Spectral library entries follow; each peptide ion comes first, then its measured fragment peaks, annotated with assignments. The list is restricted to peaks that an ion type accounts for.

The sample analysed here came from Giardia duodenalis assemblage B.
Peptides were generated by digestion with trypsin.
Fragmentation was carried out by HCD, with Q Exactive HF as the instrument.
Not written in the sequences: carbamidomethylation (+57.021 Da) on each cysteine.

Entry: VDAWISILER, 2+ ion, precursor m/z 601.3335
  84.045   9 (immonium E-18)
  86.097   100 (immonium L/I)
  102.055   7 (immonium E)
  159.092   38 (immonium W)
  173.128   5 (internal IS-28)
  175.119   23 (y(1))
  187.071   4 (internal DA)
  187.108   11 (a(2))
  199.181   8 (internal IL-28)
  201.124   8 (internal IS)
  215.102   36 (b(2))
  215.138   4 (internal LE-28)
  227.176   4 (internal IL)
  230.128   6 (internal AW-28)
  243.134   7 (internal LE)
  258.123   12 (internal AW)
  286.139   17 (b(3))
  304.161   4 (y(2))
  373.151   7 (internal DAW)
  417.246   5 (y(3))
  444.222   10 (a(4))
  472.220   6 (b(4))
  530.331   6 (y(4))
  617.362   55 (y(5))
  730.444   53 (y(6))
  785.416   4 (b(7))
  916.523   19 (y(7))
  987.552   12 (y(8))
  1102.597   6 (y(9))
Estimated confidence: very strong, 99%

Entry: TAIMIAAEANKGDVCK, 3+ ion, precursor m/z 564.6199
  129.102   48 (y(1)-18)
  130.086   15 (y(1)-17)
  133.043   13 (immonium C(cam))
  143.081   10 (internal AA)
  145.097   100 (a(2))
  147.112   28 (y(1))
  157.133   29 (internal AI-28)
  173.092   89 (b(2))
  185.128   31 (internal AI)
  201.087   9 (internal AE)
  217.136   99 (internal IM-28)
  245.131   54 (internal IM)
  272.124   7 (internal AAE)
  286.175   28 (b(3))
  307.143   26 (y(2))
  316.170   20 (internal AIM)
  358.217   7 (internal IMI)
  406.211   15 (y(3))
  546.260   19 (y(10)(2+))
  578.260   20 (y(5))
  581.776   32 (y(11)(2+))
  638.322   24 (y(12)(2+))
  703.840   26 (y(13)(2+))
  706.352   8 (y(6))
  787.382   7 (y(15)-17(2+))
  820.393   12 (y(7))
  891.436   28 (y(8))
  1020.471   25 (y(9))
  1091.516   34 (y(10))
  1162.555   35 (y(11))
Estimated confidence: very strong, 99%

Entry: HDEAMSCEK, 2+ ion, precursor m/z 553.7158
  84.045   2 (immonium E-18)
  84.081   23 (immonium K-17)
  101.108   3 (immonium K)
  102.055   7 (immonium E)
  104.053   3 (immonium M)
  110.072   100 (immonium H)
  129.102   38 (y(1)-18)
  130.086   9 (y(1)-17)
  133.043   5 (immonium C(cam))
  147.113   14 (y(1))
  225.098   2 (a(2))
  235.082   3 (b(2)-18)
  245.076   1 (internal DE)
  248.070   2 (internal SC)
  253.093   34 (b(2))
  258.145   7 (y(2)-18)
  276.155   5 (y(2))
  290.079   2 (internal CE)
  316.113   3 (internal DEA)
  364.126   6 (b(3)-18)
  377.114   2 (internal SCE)
  382.135   5 (b(3))
  436.186   7 (y(3))
  453.173   8 (b(4))
  523.219   10 (y(4))
  544.709   4 (precursor-18(2+))
  584.215   6 (b(5))
  653.238   3 (b(6)-18)
  654.256   5 (y(5))
  671.246   3 (b(6))
  725.295   6 (y(6))
  813.259   1 (b(7)-18)
  836.327   2 (y(7)-18)
  854.339   11 (y(7))
  960.311   2 (b(8))
  969.365   17 (y(8))
Estimated confidence: very strong, 99%